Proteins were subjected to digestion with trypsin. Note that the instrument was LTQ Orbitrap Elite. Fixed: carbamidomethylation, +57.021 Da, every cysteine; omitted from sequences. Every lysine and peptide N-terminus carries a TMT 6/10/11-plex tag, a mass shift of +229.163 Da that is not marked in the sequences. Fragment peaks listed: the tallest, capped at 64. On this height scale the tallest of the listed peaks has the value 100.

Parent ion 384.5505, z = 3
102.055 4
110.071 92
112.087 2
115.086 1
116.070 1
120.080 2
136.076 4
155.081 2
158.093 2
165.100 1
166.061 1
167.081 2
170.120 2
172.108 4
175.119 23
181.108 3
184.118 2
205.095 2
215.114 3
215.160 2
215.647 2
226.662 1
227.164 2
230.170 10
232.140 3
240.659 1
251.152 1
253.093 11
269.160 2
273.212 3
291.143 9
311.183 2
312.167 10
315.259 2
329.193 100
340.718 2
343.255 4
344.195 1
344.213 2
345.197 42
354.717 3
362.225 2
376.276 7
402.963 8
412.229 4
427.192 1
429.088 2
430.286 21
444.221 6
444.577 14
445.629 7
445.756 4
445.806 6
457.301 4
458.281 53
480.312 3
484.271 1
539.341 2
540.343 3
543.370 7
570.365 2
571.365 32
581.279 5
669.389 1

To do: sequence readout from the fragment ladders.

Precursor record: m/z 384.5505 | charge 3+ | neutral mass 1150.630 Da.

The y ladder begins at 19.018 (water plus a proton) and is read from the C-terminus:
y1 175.119: +156.101 = R
y2 232.140: +57.021 = G
y3 329.193: +97.053 = P
y4 444.221: +115.028 = D
y5 581.279: +137.058 = H
The gap from the last y ion to the whole peptide (MH+) is 570.36, which corresponds to a stretch that the mass alone does not identify

Starting from a proton (1.007), the b series reads from the N-terminus:
b1 345.197: +344.190 = D with the terminal +229.16
b2 458.281: +113.084 = L/I
b3 571.365: +113.084 = L/I

Result: DIIHDPGR, 1150.630 Da (calculated). The ladders do not distinguish L from I.

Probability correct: 99%
Identified fragments:
ion	m/z
y1 +R	175.119
y2 +G	232.140
y3 +P	329.193
y3^2	165.100
y4 +D	444.221
y5 +H	581.279
y5^2	291.143
b1 +D	345.197
b2 +I	458.281
b3 +I	571.365
b4^2 +H	354.717
b5^2 +D	412.229
y1-NH3	158.093
y2-NH3	215.114
y3-H2O	311.183
y3-NH3	312.167
y4-NH3	427.192
a2	430.286
a3	543.370
int PG	155.081
int IH	251.152
int HD	253.093
imm H	110.071
imm R-NH3	112.087
cleaved tag	230.170